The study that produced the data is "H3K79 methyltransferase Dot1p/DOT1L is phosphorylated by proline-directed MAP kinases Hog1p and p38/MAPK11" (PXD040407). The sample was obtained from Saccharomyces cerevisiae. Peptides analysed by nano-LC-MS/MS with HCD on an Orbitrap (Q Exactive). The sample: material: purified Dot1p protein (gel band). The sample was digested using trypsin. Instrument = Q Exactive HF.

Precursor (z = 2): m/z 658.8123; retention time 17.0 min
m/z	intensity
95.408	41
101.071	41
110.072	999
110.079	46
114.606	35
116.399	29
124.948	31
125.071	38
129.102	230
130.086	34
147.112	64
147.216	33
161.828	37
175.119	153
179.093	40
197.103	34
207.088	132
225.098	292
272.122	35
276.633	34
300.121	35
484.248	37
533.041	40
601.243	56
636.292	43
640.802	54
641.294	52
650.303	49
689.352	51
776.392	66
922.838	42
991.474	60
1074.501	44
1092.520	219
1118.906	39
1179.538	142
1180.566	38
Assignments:
- y1 +R, 175.119
- y7, 689.352
- y8 +S, 776.392
- y10 +NT, 991.474
- y11 +T, 1092.520
- y12 +S, 1179.538
- b2 +HS, 225.098
- y5-17, 484.248
- y11-18, 1074.501
- b2-18, 207.088
- a2, 197.103
- parent-17(2+), 650.303
- imm H, 110.072
Likeliest peptide: HSTNTSSTPASAR
How sure: 0.99
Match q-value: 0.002 | Observed mass: 1315.610 Da